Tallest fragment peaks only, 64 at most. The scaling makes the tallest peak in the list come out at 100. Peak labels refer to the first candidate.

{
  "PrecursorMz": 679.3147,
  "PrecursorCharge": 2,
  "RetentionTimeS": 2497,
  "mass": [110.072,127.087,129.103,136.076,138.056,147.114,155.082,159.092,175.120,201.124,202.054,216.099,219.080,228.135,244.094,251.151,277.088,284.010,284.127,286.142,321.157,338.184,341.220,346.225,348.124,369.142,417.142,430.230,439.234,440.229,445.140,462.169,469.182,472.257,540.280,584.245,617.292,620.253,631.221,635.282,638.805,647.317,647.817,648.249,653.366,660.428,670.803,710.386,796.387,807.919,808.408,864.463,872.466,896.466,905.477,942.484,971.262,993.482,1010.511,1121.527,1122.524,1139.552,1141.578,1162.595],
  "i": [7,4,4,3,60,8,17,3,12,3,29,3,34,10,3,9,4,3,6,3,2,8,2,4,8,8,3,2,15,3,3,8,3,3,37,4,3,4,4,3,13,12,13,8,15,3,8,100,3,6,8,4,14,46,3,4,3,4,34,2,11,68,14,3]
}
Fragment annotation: 175.120 -> y1 +R | 338.184 -> y2 +Y | 439.234 -> y3 +T | 540.280 -> y4 +T | 653.366 -> y5 +L | 710.386 -> y6 +G | 896.466 -> y7 +W | 1010.511 -> y8 +N | 1139.552 -> y9 +E | 219.080 -> b2 +AM[Oxidation] | 348.124 -> b3 +E | 462.169 -> b4 +N | 648.249 -> b5 +W | 321.157 -> y2-NH3 | 993.482 -> y8-NH3 | 1122.524 -> y9-NH3 | 635.282 -> y10-NH3^2 | 155.082 -> b2-CH4SO | 284.127 -> b3-CH4SO | 445.140 -> b4-NH3 | 584.245 -> b5-CH4SO | 631.221 -> b5-NH3 | 620.253 -> a5 | 647.317 -> precursor-CH4SO^2 | 670.803 -> precursor-NH3^2 | 216.099 -> int(EN-CO) | 244.094 -> int(EN) | 277.088 -> int(M[Oxidation]E) | 136.076 -> Imm-Y | 159.092 -> Imm-W | 647.817 -> precursor-CH4SO^2 iso1
Sequence: AM[Oxidation]ENWGLTTYR (99%)
Modified residues: oxidation on M2
Formula: C59H88N16O19S
Monoisotopic mass: 1356.6132 Da
Mass error: +1.2 ppm
Matched intensity: 67%
Bonds covered: 9 of 10
Source protein: Endoplasmic reticulum aminopeptidase 1 (ERAP1, Q9NZ08)
Taxon: Homo sapiens
Order not shown by the fragments: A1-M2

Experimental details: The sample analysed here came from Homo sapiens. Peptide fragmentation: HCD.